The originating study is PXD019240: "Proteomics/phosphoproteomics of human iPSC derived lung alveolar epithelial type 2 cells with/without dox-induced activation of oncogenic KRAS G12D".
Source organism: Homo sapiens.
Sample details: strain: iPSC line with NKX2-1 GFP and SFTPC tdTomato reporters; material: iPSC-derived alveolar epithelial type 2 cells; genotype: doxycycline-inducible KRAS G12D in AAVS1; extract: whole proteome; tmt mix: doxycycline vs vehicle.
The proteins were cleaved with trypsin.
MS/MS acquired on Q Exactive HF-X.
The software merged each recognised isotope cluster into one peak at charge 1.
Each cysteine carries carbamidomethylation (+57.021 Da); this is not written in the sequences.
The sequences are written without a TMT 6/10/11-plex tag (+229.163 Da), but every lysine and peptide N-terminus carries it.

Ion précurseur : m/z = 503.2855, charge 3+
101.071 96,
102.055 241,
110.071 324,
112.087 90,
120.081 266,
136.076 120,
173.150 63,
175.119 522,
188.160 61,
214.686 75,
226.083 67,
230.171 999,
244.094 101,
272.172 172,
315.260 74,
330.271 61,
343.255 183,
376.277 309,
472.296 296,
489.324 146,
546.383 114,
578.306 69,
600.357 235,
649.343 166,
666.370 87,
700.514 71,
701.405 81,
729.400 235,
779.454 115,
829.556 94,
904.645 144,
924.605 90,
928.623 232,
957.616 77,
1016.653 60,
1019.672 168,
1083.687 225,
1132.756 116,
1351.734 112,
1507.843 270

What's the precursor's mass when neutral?
The calculation (m/z − 1.00728) × 3 returns 1506.835 Da.

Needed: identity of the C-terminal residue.
Arginine (R).

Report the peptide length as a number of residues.
A total of 10 residues.

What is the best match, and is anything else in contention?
{"LEQEIATYRR": "very high"}

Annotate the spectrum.
cleaved tag = 230.171, y1 = 175.119, b2 = 472.296, parent = 1507.843, imm. E = 102.055, b3 = 600.357, b4 = 729.400, b1 = 343.255, y5-17 = 649.343, imm. Y = 136.076, y6 = 779.454, imm. Q = 101.071, imm. R-17 = 112.087, y5 = 666.370, a4 = 701.405, a1 = 315.260, y4-17 = 578.306